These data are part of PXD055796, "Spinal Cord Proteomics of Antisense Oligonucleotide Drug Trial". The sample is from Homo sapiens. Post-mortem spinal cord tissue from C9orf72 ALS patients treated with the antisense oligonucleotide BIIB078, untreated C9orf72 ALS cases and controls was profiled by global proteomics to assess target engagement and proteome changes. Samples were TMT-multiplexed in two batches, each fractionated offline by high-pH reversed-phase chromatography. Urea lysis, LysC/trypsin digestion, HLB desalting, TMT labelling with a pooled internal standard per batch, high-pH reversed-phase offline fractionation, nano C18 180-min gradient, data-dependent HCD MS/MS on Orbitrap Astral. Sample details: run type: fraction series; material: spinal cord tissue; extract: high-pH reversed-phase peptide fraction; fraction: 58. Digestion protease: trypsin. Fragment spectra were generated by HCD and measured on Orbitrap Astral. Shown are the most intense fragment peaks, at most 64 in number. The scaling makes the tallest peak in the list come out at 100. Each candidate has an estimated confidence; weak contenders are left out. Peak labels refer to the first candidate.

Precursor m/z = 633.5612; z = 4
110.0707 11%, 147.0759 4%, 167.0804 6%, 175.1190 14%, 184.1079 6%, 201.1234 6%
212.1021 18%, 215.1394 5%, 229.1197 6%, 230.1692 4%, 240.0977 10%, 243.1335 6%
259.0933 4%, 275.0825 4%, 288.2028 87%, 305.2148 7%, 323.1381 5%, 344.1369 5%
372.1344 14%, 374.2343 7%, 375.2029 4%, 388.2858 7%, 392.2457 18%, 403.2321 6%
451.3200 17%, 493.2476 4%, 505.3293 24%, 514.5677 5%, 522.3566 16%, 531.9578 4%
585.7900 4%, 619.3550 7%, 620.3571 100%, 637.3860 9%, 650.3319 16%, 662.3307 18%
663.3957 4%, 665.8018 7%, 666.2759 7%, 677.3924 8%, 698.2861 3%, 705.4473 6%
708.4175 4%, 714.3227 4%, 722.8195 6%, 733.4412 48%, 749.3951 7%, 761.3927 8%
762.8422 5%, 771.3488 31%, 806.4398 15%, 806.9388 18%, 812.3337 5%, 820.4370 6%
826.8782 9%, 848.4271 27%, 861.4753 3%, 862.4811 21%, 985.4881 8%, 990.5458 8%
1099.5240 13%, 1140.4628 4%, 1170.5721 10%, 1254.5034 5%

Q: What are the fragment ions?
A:
175.1190	y1
288.2028	y2
403.2321	y3
662.3307	y5
761.3927	y6
848.4271	y7
985.4881	y8
493.2476	y8++
1099.5240	y10
1170.5721	y11
585.7900	y11++
665.8018	y12++
722.8195	y13++
771.3488	y14++
514.5677	y14+++
392.2457	b1
505.3293	b2
620.3571	b3
733.4412	b4
862.4811	b5
990.5458	b6
762.8422	y14-NH3++
705.4473	a4
184.1079	int(PN-CO)
201.1234	int(ID-CO)
212.1021	int(PN)
215.1394	int(LE-CO)
229.1197	int(ID)
243.1335	int(LE)
275.0825	int(NC[Carbamidomethyl])
372.1344	int(PNC[Carbamidomethyl])
110.0707	immonium H
305.2148	intact tag

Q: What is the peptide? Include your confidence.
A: [TMTpro]-SIDLEQPNC[Carbamidomethyl]AGGHSVC[Carbamidomethyl]VDLR
Probability: 99%
Looks chimeric with: [TMTpro]-SEEVATK[TMTpro]EELVADAK[TMTpro]/4 at m/z 633.61, with y1 451.3200, y2 522.3566, y3 637.3860, b3 650.3319, y4 708.4175, b4 749.3951, b5 820.4370